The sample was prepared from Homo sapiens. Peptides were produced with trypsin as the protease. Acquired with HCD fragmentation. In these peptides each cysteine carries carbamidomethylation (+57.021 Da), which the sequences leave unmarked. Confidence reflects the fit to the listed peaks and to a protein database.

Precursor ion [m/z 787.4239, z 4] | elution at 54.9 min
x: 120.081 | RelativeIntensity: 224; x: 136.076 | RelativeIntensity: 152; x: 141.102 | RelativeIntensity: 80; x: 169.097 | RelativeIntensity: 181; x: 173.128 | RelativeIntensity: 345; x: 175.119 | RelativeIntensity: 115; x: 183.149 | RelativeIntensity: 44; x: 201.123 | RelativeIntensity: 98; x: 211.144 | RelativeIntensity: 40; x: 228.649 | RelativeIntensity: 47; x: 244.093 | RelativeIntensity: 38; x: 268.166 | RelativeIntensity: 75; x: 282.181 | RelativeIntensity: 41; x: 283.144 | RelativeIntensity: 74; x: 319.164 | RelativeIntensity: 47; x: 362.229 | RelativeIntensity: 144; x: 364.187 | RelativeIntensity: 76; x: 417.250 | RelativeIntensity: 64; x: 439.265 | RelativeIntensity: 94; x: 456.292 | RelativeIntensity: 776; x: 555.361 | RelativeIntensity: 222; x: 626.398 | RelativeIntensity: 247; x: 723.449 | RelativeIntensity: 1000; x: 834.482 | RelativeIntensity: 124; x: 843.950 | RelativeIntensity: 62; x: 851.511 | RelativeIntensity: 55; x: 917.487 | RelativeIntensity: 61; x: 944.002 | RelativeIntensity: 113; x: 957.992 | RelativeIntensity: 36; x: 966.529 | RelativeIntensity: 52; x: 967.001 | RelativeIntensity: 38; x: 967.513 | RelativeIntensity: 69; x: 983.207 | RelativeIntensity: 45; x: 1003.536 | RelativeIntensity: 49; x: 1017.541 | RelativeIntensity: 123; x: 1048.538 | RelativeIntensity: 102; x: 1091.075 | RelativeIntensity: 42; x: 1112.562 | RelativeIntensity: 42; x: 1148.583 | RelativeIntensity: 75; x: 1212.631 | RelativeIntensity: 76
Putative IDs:
1. SIYFSSPKGHLTRLGLEFFDQPAVPLAR 90%
Modifications: none
Precursor error: -1.5 ppm
Share of listed intensity explained: 86%
Backbone bonds with an ion: 11 of 27
Order not shown by the fragments: S1-I2, F4-E17, P25-A27
Peaks accounted for: y1 at 175.119, y4 at 456.292, y4(2+) at 228.649, y5 at 555.361, y6 at 626.398, y7 at 723.449, y7(2+) at 362.229, y8 at 851.511, y9 at 966.529, b2 at 201.123, b3 at 364.187, b17(2+) at 944.002, b18(2+) at 1017.541, b19(2+) at 1091.075, b20(2+) at 1148.583, y4-NH3 at 439.265, y8-NH3 at 834.482, a2 at 173.128, internal PA-CO at 141.102, internal PA at 169.097, internal PL-CO at 183.149, internal PL at 211.144, internal DQ at 244.093, internal PAV at 268.166, internal PLA at 282.181, imm. F at 120.081, imm. Y at 136.076